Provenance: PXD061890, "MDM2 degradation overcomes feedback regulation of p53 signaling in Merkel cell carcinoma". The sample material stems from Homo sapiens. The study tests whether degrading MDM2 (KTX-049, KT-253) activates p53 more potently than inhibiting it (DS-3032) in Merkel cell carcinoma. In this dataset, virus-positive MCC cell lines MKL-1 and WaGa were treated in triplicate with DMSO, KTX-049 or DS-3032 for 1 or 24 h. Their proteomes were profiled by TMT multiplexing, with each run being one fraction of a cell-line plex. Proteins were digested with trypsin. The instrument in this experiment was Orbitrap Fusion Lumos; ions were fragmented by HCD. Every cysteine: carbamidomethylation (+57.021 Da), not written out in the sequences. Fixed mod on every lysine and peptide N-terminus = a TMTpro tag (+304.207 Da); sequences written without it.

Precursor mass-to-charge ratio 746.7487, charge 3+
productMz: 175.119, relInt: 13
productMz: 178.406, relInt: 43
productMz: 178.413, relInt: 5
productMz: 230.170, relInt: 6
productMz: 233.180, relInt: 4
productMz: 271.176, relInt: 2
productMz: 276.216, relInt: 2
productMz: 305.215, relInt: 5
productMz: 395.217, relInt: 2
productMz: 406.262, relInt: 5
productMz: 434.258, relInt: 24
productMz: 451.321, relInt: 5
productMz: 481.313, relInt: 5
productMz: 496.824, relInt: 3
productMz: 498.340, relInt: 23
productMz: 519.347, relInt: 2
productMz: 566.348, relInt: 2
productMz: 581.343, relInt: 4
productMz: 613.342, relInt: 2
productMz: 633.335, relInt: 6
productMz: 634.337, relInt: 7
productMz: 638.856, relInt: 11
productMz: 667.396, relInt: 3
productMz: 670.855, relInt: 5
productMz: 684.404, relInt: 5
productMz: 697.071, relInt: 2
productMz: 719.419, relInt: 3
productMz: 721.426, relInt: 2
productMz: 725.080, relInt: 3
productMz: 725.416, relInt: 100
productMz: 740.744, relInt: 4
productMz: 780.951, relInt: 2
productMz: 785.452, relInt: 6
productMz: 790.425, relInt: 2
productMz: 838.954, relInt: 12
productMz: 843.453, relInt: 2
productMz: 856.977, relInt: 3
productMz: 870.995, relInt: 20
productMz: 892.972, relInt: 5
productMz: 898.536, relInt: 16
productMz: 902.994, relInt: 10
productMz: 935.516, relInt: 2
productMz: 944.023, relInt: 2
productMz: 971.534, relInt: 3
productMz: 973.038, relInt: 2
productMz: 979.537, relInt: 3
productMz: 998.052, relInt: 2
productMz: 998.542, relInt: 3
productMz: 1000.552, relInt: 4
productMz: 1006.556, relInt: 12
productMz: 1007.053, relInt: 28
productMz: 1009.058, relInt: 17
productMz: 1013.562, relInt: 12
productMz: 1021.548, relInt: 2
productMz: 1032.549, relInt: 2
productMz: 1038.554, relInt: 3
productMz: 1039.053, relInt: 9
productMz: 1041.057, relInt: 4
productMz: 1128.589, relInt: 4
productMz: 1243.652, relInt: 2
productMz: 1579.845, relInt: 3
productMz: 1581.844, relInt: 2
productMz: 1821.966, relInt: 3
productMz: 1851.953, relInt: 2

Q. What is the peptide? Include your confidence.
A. EPM(+15.99)KDDITGEPLIR (secure, 99%)

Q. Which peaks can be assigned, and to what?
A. 175.119 -> y1, 498.340 -> y4, 684.404 -> y6, 785.452 -> y7, 898.536 -> y8, 1013.562 -> y9, 1128.589 -> y10, 780.951 -> y11(2+), 902.994 -> y13(2+), 434.258 -> b1, 613.342 -> b5(2+), 670.855 -> b6(2+), 271.176 -> y2-NH3, 481.313 -> y4-NH3, 870.995 -> y13-CH4SO(2+), 406.262 -> a1, 725.416 -> parent-CH4SO(3+), 740.744 -> parent-H2O(3+), 305.215 -> cleaved tag

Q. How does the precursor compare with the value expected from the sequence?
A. The calculated value is m/z 746.7480, and the resulting error is +0.9 ppm.

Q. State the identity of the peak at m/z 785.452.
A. That peak, m/z 785.452, is y7: the last 7 residues (TGEPLIR), charge 1+.